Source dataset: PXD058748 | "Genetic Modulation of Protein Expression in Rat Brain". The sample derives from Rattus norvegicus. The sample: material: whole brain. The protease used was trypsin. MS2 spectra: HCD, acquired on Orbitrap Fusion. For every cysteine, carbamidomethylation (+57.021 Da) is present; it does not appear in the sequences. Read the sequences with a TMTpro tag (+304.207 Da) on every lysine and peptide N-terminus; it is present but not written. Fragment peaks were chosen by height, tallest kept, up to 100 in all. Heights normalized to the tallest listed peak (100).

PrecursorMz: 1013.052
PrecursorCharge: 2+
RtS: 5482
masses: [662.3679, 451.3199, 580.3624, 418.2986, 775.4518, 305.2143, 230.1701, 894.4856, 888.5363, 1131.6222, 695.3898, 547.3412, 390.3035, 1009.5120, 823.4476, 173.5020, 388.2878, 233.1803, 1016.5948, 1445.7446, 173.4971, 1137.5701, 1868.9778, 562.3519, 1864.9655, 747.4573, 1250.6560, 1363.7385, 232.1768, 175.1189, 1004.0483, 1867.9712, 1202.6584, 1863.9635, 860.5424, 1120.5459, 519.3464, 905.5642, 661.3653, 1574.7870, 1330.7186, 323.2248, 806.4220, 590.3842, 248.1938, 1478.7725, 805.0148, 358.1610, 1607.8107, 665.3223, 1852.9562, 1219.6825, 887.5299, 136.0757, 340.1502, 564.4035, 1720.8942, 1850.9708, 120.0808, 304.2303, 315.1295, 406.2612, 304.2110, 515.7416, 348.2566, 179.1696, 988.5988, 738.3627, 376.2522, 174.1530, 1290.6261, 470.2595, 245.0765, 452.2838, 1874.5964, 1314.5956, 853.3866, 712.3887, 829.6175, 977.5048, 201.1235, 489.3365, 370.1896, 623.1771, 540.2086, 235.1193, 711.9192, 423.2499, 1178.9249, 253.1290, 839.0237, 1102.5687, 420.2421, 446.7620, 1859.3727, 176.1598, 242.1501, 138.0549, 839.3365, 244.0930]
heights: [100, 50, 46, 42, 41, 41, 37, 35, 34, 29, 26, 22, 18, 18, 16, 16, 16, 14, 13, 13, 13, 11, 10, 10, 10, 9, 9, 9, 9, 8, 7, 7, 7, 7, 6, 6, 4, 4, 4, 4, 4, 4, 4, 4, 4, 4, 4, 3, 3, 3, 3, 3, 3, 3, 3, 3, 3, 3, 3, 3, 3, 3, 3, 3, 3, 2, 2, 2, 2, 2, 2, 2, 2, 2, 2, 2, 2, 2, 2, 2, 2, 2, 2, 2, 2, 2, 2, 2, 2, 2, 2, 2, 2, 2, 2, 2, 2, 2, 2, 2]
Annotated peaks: 242.1501 (int(LQ)), 244.0930 (int(QD)), 245.0765 (int(ED)), 305.2143 (intact tag), 315.1295 (int(QDA)), 340.1502 (int(EDL-18)), 358.1610 (int(EDL)), 390.3035 (a1), 418.2986 (b1), 451.3199 (y1), 470.2595 (int(DLLQ)), 519.3464 (a2), 547.3412 (b2), 562.3519 (y2-18), 580.3624 (y2), 662.3679 (b3), 695.3898 (y3), 747.4573 (a4), 775.4518 (b4), 806.4220 (y4-17), 823.4476 (y4), 860.5424 (a5), 888.5363 (b5), 894.4856 (y5), 988.5988 (a6), 1004.0483 (precursor-18(2+)), 1009.5120 (y6), 1016.5948 (b6), 1120.5459 (y7-17), 1131.6222 (b7), 1137.5701 (y7), 1202.6584 (b8), 1250.6560 (y8), 1330.7186 (b9), 1363.7385 (y9), 1445.7446 (b10), 1478.7725 (y10), 1574.7870 (b11), 1607.8107 (y11)
Putative peptide: LEDLLQDAQDEK
How sure: confident, 99%
PTMs: only the fixed ones | Molecular formula: C75[13C]14H147N17[15N]4O31 | Monoisotopic mass: 2024.0923 Da | Share of listed intensity explained: 71% | Backbone bonds with an ion: 11 of 11 | Precursor neutral mass: 2024.089 Da